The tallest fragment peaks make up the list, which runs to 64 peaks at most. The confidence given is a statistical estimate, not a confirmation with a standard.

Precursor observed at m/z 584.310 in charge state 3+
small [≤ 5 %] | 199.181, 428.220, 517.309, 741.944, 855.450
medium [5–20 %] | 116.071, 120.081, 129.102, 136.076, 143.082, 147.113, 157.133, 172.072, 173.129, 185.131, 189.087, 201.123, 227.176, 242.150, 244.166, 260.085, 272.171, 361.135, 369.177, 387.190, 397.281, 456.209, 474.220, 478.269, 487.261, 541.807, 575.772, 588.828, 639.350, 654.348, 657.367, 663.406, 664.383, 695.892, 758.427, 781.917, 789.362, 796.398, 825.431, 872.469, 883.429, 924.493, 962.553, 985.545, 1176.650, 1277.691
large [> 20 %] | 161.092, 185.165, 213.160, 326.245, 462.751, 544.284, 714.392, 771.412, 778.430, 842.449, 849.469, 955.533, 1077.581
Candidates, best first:
1) TSGDLTVDIADSTSIKK [0.99]
Modified residues: none | Calculated mass: 1749.8996 Da | Share of listed intensity explained: 28% | Protein: dTDP-4-dehydrorhamnose reductase (Celly_0383, F0RI92) | Protein positions: 32-48 | Residues whose order the peaks leave open: G3-D4, S12-K16
Interpreted peaks: {"y1-H2O": 129.102, "y1": 147.113, "a2": 161.092, "b2": 189.087, "int(SGD)": 260.085, "b4": 361.135, "int(GDLT)": 387.190, "b5-H2O": 456.209, "b5": 474.220, "y11 2+": 588.828, "y12 2+": 639.350, "y6": 663.406, "y13 2+": 695.892, "y7": 778.430, "y15 2+": 781.917, "b8": 789.362, "y16 2+": 825.431, "y8": 849.469, "y9": 962.553, "y10": 1077.581, "y11": 1176.650, "y12": 1277.691}

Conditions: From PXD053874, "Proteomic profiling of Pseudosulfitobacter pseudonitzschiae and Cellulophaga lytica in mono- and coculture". Species in the dataset: Cellulophaga lytica and Pseudosulfitobacter pseudonitzschiae. Sample conditions: material: cells from agar colonies; medium: RMAR agar (1.2% agar). Protease used: trypsin. Fragmentation: HCD; instrument: Orbitrap Exploris 480.